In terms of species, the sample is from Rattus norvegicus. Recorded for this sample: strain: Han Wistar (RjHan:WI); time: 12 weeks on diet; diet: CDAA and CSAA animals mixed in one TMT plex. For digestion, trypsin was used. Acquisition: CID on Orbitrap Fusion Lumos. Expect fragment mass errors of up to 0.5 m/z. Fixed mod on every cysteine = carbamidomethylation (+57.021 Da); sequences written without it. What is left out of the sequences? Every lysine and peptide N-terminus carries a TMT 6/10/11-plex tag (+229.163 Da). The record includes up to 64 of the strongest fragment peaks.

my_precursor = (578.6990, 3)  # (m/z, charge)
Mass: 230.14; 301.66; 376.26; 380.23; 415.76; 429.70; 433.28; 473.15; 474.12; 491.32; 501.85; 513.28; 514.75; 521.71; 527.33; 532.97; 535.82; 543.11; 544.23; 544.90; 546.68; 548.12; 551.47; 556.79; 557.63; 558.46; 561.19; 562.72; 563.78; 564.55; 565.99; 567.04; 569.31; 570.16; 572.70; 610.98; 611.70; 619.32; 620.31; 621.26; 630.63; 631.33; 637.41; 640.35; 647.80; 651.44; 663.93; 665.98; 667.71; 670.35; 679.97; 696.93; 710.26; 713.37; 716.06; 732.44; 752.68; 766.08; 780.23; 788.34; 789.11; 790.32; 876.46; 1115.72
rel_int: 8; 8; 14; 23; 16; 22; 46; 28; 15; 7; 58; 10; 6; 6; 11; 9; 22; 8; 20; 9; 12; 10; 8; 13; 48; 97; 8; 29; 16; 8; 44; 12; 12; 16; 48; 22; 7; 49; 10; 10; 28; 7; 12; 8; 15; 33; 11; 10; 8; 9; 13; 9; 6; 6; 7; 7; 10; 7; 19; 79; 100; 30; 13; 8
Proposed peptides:
#1 KATVSGLWGK: very strong
Precursor mass error: -3.3 ppm; Explained intensity: 37%; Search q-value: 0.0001; Measured neutral mass: 1733.075 Da; Specificity: one end was not made by the enzyme
Peaks accounted for:
y1 376.26
b3 2+ 380.23
b4 2+ or y6-H2O 2+ 429.70
y2 433.28
b5 2+ 473.15
b6 2+ 501.85
b7 2+ 558.46
parent-H2O 3+ 572.70
y3 619.32
y3 13C 620.31
b2-H2O 640.35
b8 2+ 651.44
b9 2+ 679.97
y4 732.44
y6 876.46
b7 1115.72